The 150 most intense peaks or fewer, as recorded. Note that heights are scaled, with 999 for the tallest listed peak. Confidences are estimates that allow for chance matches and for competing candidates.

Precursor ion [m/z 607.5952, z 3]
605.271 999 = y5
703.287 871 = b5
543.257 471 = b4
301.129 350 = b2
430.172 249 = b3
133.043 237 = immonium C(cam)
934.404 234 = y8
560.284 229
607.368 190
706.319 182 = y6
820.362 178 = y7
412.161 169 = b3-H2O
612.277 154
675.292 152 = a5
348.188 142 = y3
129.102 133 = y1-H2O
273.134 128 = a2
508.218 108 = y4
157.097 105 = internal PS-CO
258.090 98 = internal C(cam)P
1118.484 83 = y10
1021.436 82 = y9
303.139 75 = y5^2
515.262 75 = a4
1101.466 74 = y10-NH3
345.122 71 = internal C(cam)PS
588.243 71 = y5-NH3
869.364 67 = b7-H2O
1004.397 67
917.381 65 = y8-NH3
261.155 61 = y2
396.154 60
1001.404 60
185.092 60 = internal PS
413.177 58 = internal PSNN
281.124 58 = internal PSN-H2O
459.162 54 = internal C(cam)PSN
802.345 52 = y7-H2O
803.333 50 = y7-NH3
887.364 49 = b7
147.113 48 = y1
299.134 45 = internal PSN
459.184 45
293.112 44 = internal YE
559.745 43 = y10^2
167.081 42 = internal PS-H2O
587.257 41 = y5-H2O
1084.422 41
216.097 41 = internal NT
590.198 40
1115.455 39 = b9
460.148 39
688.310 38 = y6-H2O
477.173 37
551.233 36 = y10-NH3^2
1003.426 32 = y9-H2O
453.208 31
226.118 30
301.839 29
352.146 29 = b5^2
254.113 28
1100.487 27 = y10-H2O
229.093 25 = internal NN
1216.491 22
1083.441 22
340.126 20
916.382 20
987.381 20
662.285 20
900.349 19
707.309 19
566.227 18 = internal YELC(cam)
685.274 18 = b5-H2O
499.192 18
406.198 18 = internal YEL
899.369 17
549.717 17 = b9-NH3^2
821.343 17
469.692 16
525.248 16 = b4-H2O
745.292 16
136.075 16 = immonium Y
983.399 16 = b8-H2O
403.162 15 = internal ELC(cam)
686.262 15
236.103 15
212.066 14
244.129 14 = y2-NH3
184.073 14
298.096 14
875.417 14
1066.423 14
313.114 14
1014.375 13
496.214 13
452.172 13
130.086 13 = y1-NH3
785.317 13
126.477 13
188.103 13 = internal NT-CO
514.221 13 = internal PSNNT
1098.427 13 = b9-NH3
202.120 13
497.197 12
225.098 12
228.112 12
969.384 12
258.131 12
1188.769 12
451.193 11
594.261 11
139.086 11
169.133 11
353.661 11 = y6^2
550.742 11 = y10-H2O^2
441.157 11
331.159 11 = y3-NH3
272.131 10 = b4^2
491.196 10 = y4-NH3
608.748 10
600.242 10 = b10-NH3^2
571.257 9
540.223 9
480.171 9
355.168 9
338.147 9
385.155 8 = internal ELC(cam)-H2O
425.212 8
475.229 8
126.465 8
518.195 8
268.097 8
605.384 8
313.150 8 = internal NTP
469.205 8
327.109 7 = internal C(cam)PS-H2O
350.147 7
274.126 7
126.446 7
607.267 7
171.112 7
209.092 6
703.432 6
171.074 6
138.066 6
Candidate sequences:
1. HYELC(cam)PSNNTPC(cam)SNK	0.99
PTMs: carbamidomethylation on C5 and carbamidomethylation on C12
Monoisotopic mass: 1819.7618 Da
Precursor error: +1.1 ppm
Cleavages seen: 13 of 14
Neutral mass: 1819.764 Da
Residues the ladder does not order: H1-Y2

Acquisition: Material from Sordaria macrospora was analysed. Experimental condition: strain: R19027 (wild type); genotype: wild type; genome: PRJNA391581; material: mycelium; time: 7 days; medium: BMM liquid medium; method: trypsin digestion, pH 8. Enzymatic digestion was performed using trypsin.